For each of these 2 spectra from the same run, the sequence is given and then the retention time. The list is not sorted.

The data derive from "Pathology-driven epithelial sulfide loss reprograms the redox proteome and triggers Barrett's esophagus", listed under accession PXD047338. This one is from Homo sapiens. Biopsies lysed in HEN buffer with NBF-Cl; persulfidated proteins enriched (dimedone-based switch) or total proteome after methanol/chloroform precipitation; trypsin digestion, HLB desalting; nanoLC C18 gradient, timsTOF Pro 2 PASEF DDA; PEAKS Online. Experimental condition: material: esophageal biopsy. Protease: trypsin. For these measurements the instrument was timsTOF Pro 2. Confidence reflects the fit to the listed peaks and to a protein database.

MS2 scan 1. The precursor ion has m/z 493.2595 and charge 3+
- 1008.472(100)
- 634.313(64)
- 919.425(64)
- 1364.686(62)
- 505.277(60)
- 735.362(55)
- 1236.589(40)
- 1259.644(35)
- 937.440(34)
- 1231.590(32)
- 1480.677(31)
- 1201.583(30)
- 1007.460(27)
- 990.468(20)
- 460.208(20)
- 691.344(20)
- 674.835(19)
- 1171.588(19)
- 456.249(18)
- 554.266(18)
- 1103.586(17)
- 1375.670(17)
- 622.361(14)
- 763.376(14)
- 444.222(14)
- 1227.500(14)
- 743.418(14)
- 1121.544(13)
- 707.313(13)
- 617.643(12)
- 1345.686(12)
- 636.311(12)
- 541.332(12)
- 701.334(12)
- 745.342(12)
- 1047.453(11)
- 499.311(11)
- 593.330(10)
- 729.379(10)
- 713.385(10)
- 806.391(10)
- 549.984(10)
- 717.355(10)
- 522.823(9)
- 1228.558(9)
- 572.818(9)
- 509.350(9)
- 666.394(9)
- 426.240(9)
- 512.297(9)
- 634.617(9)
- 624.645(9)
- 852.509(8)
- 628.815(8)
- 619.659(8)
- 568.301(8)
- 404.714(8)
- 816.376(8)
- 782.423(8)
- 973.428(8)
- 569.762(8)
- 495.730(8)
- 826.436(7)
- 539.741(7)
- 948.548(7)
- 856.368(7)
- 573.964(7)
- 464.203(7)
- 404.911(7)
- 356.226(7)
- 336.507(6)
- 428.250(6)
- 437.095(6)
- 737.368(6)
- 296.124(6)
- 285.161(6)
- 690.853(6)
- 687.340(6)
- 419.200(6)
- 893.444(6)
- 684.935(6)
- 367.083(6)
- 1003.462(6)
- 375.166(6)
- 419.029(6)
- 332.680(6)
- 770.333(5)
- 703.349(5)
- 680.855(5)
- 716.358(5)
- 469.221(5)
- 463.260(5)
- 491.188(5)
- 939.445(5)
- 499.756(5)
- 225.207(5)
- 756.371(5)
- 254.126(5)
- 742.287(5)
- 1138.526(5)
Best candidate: IKDIAW[Oxidation]TEDSKR (prob. 90%)
Peaks accounted for:
- 375.17: int(AW[Oxidation]T)
- 428.25: int(KDIA)
- 460.21: y7-H2O^2
- 469.22: y7^2
- 495.73: y8-H2O^2
- 505.28: y4
- 541.33: b5
- 634.31: y5
- 717.36: y6-H2O
- 735.36: y6
- 743.42: b6
- 826.44: b7-H2O
- 919.43: y7-H2O
- 937.44: y7
- 990.47: y8-H2O
- 1008.47: y8
- 1121.54: y9
- 1236.59: y10
- 1364.69: y11
RT (min): 18.4

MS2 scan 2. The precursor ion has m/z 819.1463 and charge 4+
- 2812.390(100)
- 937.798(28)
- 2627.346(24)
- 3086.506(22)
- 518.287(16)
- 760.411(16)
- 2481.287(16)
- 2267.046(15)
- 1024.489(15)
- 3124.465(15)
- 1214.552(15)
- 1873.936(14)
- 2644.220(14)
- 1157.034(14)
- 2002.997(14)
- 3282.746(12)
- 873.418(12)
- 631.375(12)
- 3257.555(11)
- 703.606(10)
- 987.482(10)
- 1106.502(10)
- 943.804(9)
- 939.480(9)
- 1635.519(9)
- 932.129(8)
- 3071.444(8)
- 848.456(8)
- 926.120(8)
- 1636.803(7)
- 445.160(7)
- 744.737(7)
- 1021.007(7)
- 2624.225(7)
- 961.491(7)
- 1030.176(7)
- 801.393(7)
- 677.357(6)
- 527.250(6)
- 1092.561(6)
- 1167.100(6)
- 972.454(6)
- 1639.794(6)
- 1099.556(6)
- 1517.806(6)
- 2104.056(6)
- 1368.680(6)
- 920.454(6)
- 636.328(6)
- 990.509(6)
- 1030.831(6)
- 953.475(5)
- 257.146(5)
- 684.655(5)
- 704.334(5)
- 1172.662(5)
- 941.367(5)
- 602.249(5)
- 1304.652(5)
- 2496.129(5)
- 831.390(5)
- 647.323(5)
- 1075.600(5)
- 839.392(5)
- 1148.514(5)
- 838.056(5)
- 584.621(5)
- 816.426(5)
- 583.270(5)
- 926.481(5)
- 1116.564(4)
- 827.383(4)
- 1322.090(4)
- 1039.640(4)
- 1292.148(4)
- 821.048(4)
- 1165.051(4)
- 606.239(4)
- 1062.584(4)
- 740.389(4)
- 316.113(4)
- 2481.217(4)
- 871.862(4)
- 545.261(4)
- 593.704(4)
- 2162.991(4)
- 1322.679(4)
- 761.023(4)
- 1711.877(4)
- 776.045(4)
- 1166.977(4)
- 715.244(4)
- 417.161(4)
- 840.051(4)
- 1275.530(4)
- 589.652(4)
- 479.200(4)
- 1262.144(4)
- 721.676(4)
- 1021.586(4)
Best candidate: DAEEW[Oxidation]FFTKTEELNREVATNSELVQSGK (prob. 85%); else anything else (prob. 15%)
Peaks accounted for:
- 316.11: b3
- 417.16: a4
- 445.16: b4
- 518.29: y5
- 631.38: y6
- 760.41: y7
- 816.43: y15^2
- 941.37: b7
- 943.80: y24^3
- 961.49: y9
- 1106.50: b18^2
- 1116.56: y20^2
- 1148.51: b19-NH3^2
- 1157.03: b19^2
- 1167.10: y21^2
- 1322.09: b22^2
- 1517.81: y14
- 1873.94: y17
- 2003.00: y18
- 2104.06: y19
- 2496.13: b21-H2O
- 2627.35: y23
- 2812.39: y24-NH3
RT (min): 102.3